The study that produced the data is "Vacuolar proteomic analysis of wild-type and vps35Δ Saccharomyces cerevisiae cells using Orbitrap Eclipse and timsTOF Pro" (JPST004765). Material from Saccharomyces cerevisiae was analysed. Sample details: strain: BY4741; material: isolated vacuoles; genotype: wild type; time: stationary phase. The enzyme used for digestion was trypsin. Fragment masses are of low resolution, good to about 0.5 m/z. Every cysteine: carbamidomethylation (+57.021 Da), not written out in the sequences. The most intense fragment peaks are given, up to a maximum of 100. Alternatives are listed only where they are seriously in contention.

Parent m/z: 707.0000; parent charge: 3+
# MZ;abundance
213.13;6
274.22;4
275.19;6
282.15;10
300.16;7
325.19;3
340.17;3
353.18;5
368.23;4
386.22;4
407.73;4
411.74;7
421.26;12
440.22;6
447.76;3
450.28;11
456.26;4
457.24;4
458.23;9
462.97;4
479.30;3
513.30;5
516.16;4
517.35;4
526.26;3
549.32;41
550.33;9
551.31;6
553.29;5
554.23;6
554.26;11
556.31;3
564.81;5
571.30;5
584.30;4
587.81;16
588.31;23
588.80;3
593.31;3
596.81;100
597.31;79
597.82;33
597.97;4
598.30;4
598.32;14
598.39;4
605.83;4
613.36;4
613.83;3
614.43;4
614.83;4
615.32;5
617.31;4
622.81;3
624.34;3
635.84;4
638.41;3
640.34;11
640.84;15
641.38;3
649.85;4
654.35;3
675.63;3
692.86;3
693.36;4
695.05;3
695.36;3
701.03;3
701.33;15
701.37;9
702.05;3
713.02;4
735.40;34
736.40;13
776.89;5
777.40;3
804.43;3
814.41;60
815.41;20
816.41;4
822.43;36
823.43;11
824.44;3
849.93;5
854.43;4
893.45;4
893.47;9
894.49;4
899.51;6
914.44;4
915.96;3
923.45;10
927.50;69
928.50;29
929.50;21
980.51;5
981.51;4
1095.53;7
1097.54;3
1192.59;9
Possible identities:
1. SAEHEFLIPDSASWQM[+15.9949]VR, probability 99%
Mods: oxidation on M16
Molecular formula: C93H139N25O30S
Calculated monoisotopic mass: 2117.9840 Da
Bond coverage: 12 of 17
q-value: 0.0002
Termini: one end was not made by the enzyme
Matched peaks: 274.22 (y2); 421.26 (y3); 549.32 (y4); 550.33 (y4 13C); 554.26 (b5); 587.81 (y10-H2O++); 596.81 (y10++); 613.83 (b11++); 640.34 (b12-H2O++); 692.86 (b13++); 701.33 (b6); 735.40 (y5); 736.40 (y5 13C); 804.43 (y6-H2O); 814.41 (b7); 815.41 (b7 13C); 822.43 (y6); 823.43 (y6 13C); 849.93 (b15++); 893.47 (y7); 894.49 (y7 13C); 923.45 (b16++); 927.50 (b8); 928.50 (b8 13C); 980.51 (y8); 1095.53 (y9); 1192.59 (y10)